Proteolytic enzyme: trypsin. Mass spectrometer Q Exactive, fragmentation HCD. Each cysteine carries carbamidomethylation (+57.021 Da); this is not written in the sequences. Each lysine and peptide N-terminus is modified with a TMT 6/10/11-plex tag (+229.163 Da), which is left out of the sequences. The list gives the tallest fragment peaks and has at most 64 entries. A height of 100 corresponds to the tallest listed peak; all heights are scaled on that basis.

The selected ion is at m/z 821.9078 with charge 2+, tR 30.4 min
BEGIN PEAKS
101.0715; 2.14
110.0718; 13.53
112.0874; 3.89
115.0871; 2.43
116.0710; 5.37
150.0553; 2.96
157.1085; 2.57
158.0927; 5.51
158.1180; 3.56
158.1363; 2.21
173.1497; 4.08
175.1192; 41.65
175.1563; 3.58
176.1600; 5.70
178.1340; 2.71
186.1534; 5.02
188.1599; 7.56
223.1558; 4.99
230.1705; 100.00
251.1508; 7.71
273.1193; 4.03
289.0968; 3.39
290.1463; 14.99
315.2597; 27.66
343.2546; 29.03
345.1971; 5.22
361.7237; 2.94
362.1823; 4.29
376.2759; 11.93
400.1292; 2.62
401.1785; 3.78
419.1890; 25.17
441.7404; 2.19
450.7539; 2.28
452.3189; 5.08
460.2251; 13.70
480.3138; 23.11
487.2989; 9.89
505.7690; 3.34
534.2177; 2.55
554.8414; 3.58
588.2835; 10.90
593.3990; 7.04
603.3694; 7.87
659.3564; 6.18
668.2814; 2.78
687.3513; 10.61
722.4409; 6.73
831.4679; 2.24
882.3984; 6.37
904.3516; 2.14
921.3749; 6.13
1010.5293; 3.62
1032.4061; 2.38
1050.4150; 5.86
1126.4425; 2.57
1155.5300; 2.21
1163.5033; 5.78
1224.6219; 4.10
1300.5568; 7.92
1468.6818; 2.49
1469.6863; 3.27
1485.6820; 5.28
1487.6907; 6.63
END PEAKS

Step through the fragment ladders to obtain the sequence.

The 2+ precursor ion, m/z 821.9078, has neutral mass 1641.801 Da.

y ladder, read from the C-terminal end, beginning with water plus a proton (19.018):
y1 175.1192: +156.1014 = R
y2 290.1463: +115.0271 = D
y3 419.1890: +129.0427 = E
y4 534.2177: +115.0287 = D
y ion 921.3749: +387.1572 = a gap that this step does not resolve
y ion 1050.4150: +129.0401 = E
y ion 1163.5033: +113.0883 = L/I
y ion 1300.5568: +137.0535 = H
MH+ exceeds the last y ion by 342.25, corresponding to L/I with the terminal +229.16

The b ions, taken from the N-terminus, build up from a proton (1.007):
b1 343.2546: +342.2473 = L/I with the terminal +229.16
b2 480.3138: +137.0592 = H
b3 593.3990: +113.0852 = L/I
b4 722.4409: +129.0419 = E
b6 1010.5293: +288.0884 = a gap (could be C(+57.02) + Q, in either order)
b8 1224.6219: +214.0926 = a gap (could be D + V, in either order)
From the final b ion to the whole peptide (MH+ minus water): 400.18 = a gap that this step does not resolve

From b 1010.5293, y 534.2177 and the neutral mass: 99.07 = V

Together the steps give LHLE[288.0884 Da]VDEDR, with each open stretch written as its mass. Leu and Ile weigh the same, so both are written L.

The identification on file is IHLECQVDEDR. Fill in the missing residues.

288.0884 = C(cam)Q (calculated 288.089)
Whole peptide: calculated 1641.798 Da, measured 1641.801.

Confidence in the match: very strong
Fragment assignments: 175.1192: y(1), 290.1463: y(2), 419.1890: y(3), 534.2177: y(4), 921.3749: y(7), 1050.4150: y(8), 1163.5033: y(9), 1300.5568: y(10), 343.2546: b(1), 480.3138: b(2), 593.3990: b(3), 722.4409: b(4), 441.7404: b(5)++, 1010.5293: b(6), 505.7690: b(6)++, 1224.6219: b(8), 157.1085: y(1)-H2O, 158.0927: y(1)-NH3, 273.1193: y(2)-NH3, 401.1785: y(3)-H2O, 904.3516: y(7)-NH3, 1032.4061: y(8)-H2O, 315.2597: a(1), 452.3189: a(2), 223.1558: HL-CO internal, 251.1508: HL internal, 289.0968: CQ internal, 101.0715: immonium Q, 110.0718: immonium H, 112.0874: immonium R-NH3, 230.1705: tag ion